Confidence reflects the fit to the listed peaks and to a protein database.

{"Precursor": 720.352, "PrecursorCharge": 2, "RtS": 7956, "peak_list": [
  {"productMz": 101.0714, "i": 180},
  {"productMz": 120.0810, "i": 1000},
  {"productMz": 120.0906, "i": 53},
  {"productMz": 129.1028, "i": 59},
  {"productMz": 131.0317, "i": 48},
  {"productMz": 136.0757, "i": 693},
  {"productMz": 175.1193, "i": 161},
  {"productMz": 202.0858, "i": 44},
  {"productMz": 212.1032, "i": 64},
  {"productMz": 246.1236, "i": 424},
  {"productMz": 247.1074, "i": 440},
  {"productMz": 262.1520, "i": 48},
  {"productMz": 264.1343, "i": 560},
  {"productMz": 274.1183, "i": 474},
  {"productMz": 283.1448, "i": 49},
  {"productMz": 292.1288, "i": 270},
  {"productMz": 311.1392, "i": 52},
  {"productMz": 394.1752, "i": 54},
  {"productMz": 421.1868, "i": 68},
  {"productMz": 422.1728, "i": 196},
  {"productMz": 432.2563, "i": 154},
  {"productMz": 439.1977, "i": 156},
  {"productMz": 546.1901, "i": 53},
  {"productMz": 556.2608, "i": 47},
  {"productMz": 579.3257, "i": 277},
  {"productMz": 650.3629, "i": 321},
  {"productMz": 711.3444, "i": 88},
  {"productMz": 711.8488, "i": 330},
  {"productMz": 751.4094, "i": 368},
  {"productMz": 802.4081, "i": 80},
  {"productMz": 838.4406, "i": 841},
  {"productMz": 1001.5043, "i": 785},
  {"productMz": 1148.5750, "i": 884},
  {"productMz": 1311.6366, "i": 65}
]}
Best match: QYFYSTAFGLSR (99%)
PTMs: none
Theoretical neutral mass: 1438.6881 Da
Intensity explained: 82%
Cleavages seen: 10 of 11
Observed mass: 1438.689 Da
Fragment matches:
- a1, 101.07
- F immonium, 120.08
- Y immonium, 136.08
- y1, 175.12
- y2, 262.15
- a2, 264.13
- b2-H2O, 274.12
- int(YF-CO), 283.14
- b2, 292.13
- int(YF), 311.14
- b3-H2O, 421.19
- b3-NH3, 422.17
- y4, 432.26
- b3, 439.20
- y5, 579.33
- y6, 650.36
- prec-H2O++, 711.34
- y7, 751.41
- y8, 838.44
- y9, 1001.50
- y10, 1148.58
- y11, 1311.64

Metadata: Cleaved with trypsin. Tandem mass spectra were obtained on Q Exactive.